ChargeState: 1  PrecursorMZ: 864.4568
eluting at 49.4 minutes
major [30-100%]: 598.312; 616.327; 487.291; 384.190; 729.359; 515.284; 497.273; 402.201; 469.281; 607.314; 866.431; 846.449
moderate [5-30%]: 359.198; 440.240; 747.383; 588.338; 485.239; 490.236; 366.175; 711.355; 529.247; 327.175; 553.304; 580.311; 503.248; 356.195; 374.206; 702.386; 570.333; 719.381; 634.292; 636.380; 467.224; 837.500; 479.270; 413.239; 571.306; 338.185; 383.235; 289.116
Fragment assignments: y6 (607.314), b5 (402.201), b6 +I (515.284), b7 +T (616.327), b8 +M (747.383), y7-H2O (702.386), b4-H2O (327.175), b5-H2O (384.190), b6-H2O (497.273), b7-H2O (598.312), b8-H2O (729.359), a5 (374.206), a6 (487.291), a7 (588.338), a8 (719.381), prec-H2O (846.449), int SGIT (359.198)
Ranking:
1) GSISGITMV	0.99
Error: +8.4 ppm; Intensity explained: 65%; Backbone bonds with an ion: 5 of 8; From protein: ATP synthase F(0) complex subunit f, mitochondrial (ATP5MF, P56134); Protein's organism: Homo sapiens; Observed mass: 863.450 Da

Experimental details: The sample derives from Homo sapiens. The sample: material: pancreatic islets; clinical group: non-diabetic donor; treatment: none (untreated); extract: HLA class I-bound peptides (W6/32 immunoprecipitation). No protease step here; the peptides were measured undigested. Spectra from timsTOF SCP.